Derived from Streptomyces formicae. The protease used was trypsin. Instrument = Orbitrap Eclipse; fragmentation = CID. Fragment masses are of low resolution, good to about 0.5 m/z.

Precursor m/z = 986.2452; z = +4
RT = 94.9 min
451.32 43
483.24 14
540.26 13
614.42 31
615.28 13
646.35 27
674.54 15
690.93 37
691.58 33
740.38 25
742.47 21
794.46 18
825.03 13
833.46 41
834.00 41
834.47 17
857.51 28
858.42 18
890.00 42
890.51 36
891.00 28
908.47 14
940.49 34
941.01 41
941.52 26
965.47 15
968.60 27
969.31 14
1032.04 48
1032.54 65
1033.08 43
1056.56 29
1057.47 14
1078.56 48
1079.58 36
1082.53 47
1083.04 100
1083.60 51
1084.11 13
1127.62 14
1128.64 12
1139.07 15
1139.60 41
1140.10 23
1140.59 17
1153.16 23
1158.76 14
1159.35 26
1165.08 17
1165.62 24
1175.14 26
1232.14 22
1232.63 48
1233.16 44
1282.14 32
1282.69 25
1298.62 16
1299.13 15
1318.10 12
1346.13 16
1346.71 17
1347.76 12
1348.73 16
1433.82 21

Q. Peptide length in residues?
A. 32 residues.

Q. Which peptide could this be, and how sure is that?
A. [TMTpro]-SEC[Carbamidomethyl]INGLSSGAVDALTTDDSILAGYAAQDQYK[TMTpro]
P(correct): 99%

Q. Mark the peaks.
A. 1032.04 is y16++ | 1078.56 is b7+ | 1082.53 is y17++ | 451.32 is y1+ | 1079.58 is b7+ iso1 | 940.49 is b16++ | 1282.14 is y21++ | 614.42 is y2+ | 1056.56 is y6+ | 857.51 is y4+ | 1165.62 is b8+ | 1232.14 is y20++ | 742.47 is y3+ | 858.42 is y4+ iso1 | 794.46 is b4+ | 1346.13 is y23++ | 1298.62 is b23++ | 1139.07 is y18++ | 674.54 is y9++ | 965.47 is b6+ | 1057.47 is y6+ iso1 | 908.47 is b5+ | 1127.62 is y7+ | 615.28 is y2+ iso1 | 1128.64 is y7+ iso1

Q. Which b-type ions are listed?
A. b4, b5, b6, b7, b8, b16 and b23.